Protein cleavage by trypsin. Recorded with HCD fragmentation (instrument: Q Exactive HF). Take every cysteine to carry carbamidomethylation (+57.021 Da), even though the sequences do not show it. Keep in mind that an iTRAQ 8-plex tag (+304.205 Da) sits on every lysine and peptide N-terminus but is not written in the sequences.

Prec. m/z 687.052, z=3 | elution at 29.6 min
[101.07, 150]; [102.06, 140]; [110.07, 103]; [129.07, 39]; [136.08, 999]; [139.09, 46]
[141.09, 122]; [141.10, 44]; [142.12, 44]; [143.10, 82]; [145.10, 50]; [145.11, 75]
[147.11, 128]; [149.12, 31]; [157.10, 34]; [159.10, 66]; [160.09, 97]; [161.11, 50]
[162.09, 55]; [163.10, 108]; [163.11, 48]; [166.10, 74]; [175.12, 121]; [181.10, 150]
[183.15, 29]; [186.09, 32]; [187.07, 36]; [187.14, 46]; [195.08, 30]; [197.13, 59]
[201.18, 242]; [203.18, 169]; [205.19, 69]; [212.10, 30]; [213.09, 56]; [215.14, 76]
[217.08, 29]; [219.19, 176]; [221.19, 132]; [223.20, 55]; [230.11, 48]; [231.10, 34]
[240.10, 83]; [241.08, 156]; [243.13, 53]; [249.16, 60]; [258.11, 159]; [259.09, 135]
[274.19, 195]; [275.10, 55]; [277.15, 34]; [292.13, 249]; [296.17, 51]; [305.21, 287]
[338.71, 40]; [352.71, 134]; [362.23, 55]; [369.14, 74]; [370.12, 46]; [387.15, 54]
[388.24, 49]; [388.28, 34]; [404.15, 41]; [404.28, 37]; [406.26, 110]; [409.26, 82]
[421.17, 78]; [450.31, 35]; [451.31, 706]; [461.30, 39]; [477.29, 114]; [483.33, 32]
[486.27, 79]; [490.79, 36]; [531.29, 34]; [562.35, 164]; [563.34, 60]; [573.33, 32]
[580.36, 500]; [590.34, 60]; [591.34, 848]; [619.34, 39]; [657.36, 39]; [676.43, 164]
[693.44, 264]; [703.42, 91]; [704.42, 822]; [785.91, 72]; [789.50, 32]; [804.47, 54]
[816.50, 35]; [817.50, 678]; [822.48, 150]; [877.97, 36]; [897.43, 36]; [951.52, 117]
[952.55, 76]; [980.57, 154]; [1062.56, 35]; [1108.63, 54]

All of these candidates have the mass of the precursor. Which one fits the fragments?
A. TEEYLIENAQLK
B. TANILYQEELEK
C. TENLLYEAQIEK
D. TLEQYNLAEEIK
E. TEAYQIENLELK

Best fit: B
Matched b and y ions stand at 2 for A, 12 for B, 4 for C, 4 for D and 3 for E.

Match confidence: 99%
Peaks accounted for: 101.07 is immonium Q, 102.06 is immonium E, 136.08 is immonium Y, 186.09 is int AN, 215.14 is int EL-CO, 230.11 is int QE-CO, 231.10 is int EE-CO, 240.10 is int QE-H2O, 241.08 is int EE-H2O, 243.13 is int EL, 249.16 is int LY-CO, 258.11 is int QE, 259.09 is int EE, 277.15 is int LY, 292.13 is int YQ, 338.71 is y3-NH3²⁺, 369.14 is int QEE-H2O, 387.15 is int QEE, 406.26 is b1, 451.31 is y1, 477.29 is b2, 531.29 is y6-H2O²⁺, 562.35 is y2-H2O, 563.34 is a3, 573.33 is b3-H2O, 580.36 is y2, 591.34 is b3, 676.43 is a4, 693.44 is y3, 704.42 is b4, 789.50 is a5, 804.47 is y4-H2O, 817.50 is b5, 822.48 is y4, 951.52 is y5, 980.57 is b6, 1062.56 is y6-NH3, 1108.63 is b7